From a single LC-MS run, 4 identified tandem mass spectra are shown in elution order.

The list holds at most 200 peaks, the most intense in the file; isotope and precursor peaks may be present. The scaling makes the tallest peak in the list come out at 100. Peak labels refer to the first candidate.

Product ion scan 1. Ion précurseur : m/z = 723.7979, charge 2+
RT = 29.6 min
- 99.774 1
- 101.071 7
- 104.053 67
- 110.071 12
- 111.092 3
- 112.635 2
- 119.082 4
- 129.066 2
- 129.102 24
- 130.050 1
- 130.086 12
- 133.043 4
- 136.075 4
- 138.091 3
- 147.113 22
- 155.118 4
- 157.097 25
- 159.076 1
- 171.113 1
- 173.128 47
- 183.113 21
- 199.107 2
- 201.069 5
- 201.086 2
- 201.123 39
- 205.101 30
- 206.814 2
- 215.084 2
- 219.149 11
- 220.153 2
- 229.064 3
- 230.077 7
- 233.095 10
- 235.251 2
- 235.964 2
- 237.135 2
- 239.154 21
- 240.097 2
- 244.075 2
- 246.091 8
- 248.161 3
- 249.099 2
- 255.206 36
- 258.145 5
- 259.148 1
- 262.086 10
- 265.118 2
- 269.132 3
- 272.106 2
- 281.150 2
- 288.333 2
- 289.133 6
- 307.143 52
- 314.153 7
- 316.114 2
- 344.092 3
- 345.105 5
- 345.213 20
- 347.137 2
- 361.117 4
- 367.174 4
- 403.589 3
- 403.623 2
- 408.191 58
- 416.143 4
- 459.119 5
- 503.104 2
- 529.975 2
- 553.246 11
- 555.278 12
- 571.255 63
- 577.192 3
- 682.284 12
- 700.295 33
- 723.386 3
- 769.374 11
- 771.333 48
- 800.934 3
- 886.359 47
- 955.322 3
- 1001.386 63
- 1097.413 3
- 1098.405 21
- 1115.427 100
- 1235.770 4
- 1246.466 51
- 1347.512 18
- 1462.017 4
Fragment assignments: 147.11 is y1+, 307.14 is y2+, 408.19 is y3+, 571.26 is y4+, 700.30 is y5+, 771.33 is y6+, 886.36 is y7+, 1001.39 is y8+, 1115.43 is y9+, 1246.47 is y10+, 1347.51 is y11+, 201.12 is b2+, 129.10 is y1-H2O+, 130.09 is y1-NH3+, 289.13 is y2-H2O+, 553.25 is y4-H2O+, 682.28 is y5-H2O+, 1097.41 is y9-H2O+, 1098.41 is y9-NH3+, 183.11 is b2-H2O+, 314.15 is b3-H2O+, 173.13 is a2+, 201.09 is internal AE, 205.10 is internal TM-CO, 215.08 is internal TM-H2O, 230.08 is internal ND, 233.10 is internal TM, 244.08 is internal TC(cam)-H2O, 246.09 is internal MN, 262.09 is internal TC(cam), 265.12 is internal YT, 316.11 is internal DAE, 345.11 is internal NDD, 347.14 is internal TMN, 361.12 is internal MND, 416.14 is internal NDDA, 104.05 is imm M, 133.04 is imm C(cam), 136.08 is imm Y
Assignment: VTMNDDAEYTC(cam)K
Match confidence: 99%

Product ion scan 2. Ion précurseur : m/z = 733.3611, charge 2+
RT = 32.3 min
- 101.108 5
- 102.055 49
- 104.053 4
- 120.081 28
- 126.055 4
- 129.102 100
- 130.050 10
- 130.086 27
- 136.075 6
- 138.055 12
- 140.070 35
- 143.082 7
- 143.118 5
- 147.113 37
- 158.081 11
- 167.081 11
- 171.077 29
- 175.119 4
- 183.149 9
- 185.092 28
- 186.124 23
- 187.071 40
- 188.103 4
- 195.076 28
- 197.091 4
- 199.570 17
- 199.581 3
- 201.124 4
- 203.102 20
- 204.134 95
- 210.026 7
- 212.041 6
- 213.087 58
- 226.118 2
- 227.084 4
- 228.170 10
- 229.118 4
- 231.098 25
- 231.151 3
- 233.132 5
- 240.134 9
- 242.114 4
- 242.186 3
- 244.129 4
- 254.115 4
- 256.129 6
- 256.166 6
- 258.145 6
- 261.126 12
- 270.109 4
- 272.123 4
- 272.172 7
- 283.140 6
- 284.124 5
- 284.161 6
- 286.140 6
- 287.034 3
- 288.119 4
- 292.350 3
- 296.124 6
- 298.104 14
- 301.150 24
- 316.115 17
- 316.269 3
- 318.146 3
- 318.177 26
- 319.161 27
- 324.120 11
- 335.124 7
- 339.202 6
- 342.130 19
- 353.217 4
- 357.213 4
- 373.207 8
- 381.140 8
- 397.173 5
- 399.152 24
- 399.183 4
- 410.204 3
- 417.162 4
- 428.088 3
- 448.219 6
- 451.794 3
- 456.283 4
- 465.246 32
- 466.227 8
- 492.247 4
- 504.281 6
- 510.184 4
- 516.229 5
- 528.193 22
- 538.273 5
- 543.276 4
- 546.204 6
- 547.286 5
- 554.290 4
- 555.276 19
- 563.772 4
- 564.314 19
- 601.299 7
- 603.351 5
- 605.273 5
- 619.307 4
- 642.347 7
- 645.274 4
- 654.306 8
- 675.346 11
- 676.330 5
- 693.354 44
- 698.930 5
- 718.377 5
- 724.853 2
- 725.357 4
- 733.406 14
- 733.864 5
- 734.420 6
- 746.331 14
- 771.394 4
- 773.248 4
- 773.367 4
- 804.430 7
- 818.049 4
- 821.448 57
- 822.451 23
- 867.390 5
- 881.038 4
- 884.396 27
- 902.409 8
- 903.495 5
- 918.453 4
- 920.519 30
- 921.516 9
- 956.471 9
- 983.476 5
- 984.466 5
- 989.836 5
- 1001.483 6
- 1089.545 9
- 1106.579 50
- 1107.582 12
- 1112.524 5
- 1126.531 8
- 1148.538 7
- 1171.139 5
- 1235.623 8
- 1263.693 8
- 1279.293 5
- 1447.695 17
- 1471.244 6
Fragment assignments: 147.11 is y1+, 204.13 is y2+, 318.18 is y3+, 465.25 is y4+, 564.31 is y5+, 693.35 is y6+, 821.45 is y7+, 920.52 is y8+, 1106.58 is y10+, 1235.62 is y11+, 231.10 is b2+, 417.16 is b4+, 546.20 is b5+, 645.27 is b6+, 773.37 is b7+, 902.41 is b8+, 1001.48 is b9+, 1148.54 is b10+, 129.10 is y1-H2O+, 130.09 is y1-NH3+, 186.12 is y2-H2O+, 301.15 is y3-NH3+, 448.22 is y4-NH3+, 547.29 is y5-NH3+, 675.35 is y6-H2O+, 676.33 is y6-NH3+, 804.43 is y7-NH3+, 903.50 is y8-NH3+, 1089.55 is y10-NH3+, 213.09 is b2-H2O+, 342.13 is b3-H2O+, 399.15 is b4-H2O+, 528.19 is b5-H2O+, 884.40 is b8-H2O+, 983.48 is b9-H2O+, 102.06 is a1+, 203.10 is a2+, 724.85 is prec-NH3++, 187.07 is internal EG, 201.12 is internal EV-CO, 228.17 is internal VK, 229.12 is internal EV, 240.13 is internal KE-H2O, 258.15 is internal KE, 270.11 is internal TEG-H2O, 286.14 is internal GEV, 288.12 is internal TEG, 298.10 is internal EGE-H2O, 316.12 is internal EGE, 339.20 is internal EVK-H2O, 357.21 is internal EVK, 456.28 is internal VKEV, 504.28 is internal KEVF, 101.11 is imm K, 120.08 is imm F, 822.45 is y7+ iso1, 921.52 is y8+ iso1, 1107.58 is y10+ iso1
Assignment: ETEGEVKEVFNGK
Match confidence: 99%

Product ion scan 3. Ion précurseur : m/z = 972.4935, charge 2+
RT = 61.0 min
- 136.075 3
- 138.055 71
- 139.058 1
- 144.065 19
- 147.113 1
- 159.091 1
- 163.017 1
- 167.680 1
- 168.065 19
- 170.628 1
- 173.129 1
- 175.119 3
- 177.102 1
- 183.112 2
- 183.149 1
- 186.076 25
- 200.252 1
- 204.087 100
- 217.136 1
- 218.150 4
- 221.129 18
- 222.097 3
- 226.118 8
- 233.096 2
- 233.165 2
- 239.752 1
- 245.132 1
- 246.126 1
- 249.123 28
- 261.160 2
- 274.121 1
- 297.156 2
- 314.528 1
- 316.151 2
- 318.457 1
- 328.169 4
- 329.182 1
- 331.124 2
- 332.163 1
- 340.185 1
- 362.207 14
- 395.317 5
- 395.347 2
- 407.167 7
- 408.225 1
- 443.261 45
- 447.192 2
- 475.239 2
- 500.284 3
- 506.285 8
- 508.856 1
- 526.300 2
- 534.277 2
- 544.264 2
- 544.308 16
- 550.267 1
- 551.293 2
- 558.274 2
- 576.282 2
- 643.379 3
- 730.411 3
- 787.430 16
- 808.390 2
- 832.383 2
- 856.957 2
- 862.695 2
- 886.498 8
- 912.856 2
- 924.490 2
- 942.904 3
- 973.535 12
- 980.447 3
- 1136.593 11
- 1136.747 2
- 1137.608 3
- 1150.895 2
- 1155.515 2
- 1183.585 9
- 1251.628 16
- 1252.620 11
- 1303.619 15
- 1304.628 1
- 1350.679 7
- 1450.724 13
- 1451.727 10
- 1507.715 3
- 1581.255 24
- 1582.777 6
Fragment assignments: 147.11 is y1+, 218.15 is y2+, 443.26 is y4+, 544.31 is y5+, 643.38 is y6+, 730.41 is y7+, 787.43 is y8+, 886.50 is y9+, 1136.59 is y11+, 1251.63 is y12+, 1350.68 is y13+, 1582.78 is y15+, 249.12 is b2+, 362.21 is b3+, 808.39 is b7+, 329.18 is y3-NH3+, 526.30 is y5-H2O+, 475.24 is b4-H2O+, 576.28 is b5-H2O+, 221.13 is a2+, 297.16 is internal PQA, 316.15 is internal TVD, 332.16 is internal MTV, 447.19 is internal MTVD, 136.08 is imm Y, 1252.62 is y12+ iso1
Assignment: TFIMTVDYSVGSVTPQAK
Match confidence: 99%

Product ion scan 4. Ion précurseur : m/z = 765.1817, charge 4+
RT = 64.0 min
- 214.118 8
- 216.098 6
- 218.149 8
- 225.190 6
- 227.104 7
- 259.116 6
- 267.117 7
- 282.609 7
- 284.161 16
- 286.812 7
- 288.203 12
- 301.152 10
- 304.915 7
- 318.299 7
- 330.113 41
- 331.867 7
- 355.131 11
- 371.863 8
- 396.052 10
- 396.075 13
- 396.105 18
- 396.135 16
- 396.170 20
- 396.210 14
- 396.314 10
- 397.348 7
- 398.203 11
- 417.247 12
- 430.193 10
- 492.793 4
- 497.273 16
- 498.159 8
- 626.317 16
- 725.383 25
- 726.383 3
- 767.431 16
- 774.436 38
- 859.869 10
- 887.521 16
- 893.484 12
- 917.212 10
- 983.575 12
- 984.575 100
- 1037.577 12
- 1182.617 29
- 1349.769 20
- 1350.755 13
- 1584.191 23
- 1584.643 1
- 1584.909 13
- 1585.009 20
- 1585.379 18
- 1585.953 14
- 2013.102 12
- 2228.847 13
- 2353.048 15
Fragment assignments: 218.15 is y2+, 774.44 is y7+, 887.52 is y8+, 984.58 is y9+, 492.79 is y9++, 284.16 is b3+, 398.20 is b4+, 497.27 is b5+, 626.32 is b6+, 725.38 is b7+, 1037.58 is b19++, 301.15 is internal VSN, 430.19 is internal SNVE, 726.38 is b7+ iso1
Assignment: PVSNVEVPSLQPVRDPVLFPLGLKEEAK
Match confidence: 90%

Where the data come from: The sample was taken from Schistosoma mansoni. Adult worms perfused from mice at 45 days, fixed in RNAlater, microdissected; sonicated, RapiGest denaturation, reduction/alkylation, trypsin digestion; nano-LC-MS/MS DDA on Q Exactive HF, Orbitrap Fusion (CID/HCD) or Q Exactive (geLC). Sample details: material: esophageal fragment; time: adult, 45 days after mouse infection. Enzyme: trypsin.